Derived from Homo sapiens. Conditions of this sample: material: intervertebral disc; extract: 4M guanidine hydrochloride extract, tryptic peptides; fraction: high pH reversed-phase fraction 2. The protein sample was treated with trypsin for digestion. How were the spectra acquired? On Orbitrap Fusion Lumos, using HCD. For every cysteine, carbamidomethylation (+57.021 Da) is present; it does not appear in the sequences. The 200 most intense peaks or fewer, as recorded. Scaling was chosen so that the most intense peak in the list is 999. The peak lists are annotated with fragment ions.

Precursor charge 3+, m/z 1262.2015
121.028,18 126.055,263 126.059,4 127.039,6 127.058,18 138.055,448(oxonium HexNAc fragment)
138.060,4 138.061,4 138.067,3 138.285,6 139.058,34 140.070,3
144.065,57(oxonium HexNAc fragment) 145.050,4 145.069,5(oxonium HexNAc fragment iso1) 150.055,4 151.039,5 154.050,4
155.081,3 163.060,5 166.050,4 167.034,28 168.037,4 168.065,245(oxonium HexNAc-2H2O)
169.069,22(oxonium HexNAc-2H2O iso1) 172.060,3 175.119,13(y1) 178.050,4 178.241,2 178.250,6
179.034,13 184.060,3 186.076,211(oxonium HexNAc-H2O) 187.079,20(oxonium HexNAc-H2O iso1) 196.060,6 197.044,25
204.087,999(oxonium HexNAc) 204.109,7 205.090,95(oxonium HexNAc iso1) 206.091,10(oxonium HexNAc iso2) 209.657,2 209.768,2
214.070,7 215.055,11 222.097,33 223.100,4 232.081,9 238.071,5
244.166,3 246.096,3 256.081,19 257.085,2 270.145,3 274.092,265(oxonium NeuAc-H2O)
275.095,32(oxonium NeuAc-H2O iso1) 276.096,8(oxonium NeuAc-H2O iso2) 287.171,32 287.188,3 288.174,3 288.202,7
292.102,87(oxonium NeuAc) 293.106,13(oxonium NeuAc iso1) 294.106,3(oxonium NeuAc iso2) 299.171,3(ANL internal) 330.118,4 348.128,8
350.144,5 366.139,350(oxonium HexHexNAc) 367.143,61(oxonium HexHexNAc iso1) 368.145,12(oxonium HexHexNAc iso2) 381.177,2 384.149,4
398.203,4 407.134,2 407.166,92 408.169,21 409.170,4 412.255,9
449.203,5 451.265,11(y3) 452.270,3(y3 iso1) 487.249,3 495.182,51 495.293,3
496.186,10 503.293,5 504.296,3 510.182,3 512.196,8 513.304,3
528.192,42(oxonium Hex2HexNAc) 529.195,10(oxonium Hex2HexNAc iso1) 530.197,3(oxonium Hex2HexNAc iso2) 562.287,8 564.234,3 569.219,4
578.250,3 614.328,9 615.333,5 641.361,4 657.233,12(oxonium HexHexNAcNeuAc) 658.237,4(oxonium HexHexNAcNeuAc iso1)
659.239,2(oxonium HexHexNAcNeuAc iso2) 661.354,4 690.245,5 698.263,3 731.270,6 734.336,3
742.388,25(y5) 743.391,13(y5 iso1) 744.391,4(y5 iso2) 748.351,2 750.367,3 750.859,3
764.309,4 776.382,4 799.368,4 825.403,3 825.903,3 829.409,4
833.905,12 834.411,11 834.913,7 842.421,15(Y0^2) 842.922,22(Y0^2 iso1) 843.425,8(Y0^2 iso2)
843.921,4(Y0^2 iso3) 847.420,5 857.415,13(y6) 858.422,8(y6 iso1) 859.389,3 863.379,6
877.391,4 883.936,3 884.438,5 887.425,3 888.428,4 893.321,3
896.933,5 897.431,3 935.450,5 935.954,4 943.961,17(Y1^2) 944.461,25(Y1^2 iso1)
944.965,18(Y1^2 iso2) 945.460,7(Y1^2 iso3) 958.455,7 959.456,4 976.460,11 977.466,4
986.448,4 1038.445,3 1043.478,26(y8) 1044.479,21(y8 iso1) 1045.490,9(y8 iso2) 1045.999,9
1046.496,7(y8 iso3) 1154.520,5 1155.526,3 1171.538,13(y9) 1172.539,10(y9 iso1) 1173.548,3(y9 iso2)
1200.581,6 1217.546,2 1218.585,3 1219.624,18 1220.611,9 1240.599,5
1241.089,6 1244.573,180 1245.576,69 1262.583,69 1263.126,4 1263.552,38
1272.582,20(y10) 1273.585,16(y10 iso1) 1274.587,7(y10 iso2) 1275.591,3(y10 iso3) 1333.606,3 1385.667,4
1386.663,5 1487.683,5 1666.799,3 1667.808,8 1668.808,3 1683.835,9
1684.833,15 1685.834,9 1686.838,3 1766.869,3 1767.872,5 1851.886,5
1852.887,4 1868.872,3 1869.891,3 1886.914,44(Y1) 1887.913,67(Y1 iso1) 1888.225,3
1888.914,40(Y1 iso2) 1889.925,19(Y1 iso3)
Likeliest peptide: LANLTQGEDQYYLR carrying about 2101 Da of N-glycan of unsettled composition
Conf.: 90%
Could also be: -
Measured neutral mass: 3783.583 Da